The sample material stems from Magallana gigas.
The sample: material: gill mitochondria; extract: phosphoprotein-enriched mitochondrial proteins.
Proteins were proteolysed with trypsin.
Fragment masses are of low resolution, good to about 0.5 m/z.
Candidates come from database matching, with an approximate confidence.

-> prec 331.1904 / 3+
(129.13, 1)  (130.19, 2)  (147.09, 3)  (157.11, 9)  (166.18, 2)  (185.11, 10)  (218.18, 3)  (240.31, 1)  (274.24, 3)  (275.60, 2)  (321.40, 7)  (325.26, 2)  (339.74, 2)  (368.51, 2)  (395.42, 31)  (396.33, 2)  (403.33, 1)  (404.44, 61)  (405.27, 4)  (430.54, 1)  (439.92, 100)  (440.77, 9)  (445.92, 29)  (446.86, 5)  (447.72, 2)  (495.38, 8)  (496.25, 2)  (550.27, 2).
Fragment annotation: y7++ 439.92; y6++ 404.44; y6-H2O++ 395.42; b2 185.11; a2 or y1-H2O 157.11; y2 274.24; p-H2O+++ 325.26
Putative IDs:
* LAEKFEVR | 99%
Chemical formula: C45H74N12O13; Calculated mass: 990.5498 Da; Intensity explained: 71%; Bond coverage: 3 of 7; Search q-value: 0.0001; Precursor neutral mass: 990.549 Da